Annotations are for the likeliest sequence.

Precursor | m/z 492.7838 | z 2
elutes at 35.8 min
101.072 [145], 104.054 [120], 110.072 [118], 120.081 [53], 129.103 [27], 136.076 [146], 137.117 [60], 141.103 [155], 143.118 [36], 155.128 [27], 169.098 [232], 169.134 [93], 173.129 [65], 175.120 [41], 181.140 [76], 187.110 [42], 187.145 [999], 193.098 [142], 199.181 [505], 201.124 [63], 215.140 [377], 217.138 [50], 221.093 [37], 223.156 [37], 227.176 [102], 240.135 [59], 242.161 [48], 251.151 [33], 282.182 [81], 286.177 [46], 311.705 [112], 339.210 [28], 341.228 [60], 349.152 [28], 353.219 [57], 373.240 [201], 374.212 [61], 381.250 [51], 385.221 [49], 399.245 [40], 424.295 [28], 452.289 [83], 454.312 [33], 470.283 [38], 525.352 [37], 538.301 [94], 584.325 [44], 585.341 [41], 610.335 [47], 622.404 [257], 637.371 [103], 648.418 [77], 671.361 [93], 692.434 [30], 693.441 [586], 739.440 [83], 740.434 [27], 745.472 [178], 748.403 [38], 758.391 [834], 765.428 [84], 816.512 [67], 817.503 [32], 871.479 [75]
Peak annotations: 181.140 y1 +R(+6) | 399.245 y3 +AF | 470.283 y4 +A | 584.325 y5 +N | 671.361 y6 +S | 758.391 y7 +S | 871.479 y8 +I | 227.176 b2 +LI | 199.181 a2 | 120.081 Imm-F
Call: LISSNAAFR(+6) [secure]
Mods: a heavy SILAC label on R9
Chemical formula: C37[13C]6H71N13O13
Calculated monoisotopic mass: 983.5496 Da
Precursor error: +3.5 ppm
Share of listed intensity explained: 24%
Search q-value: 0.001
Organism: Homo sapiens
Order not shown by the fragments: A7-F8

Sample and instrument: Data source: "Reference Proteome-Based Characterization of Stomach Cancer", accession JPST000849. Species of origin: Homo sapiens. Recorded for this sample: strain: SNU-16; material: cells; health: stomach cancer; fraction: fraction 6. The protease here was trypsin. Instrument: Q Exactive; fragmentation: HCD.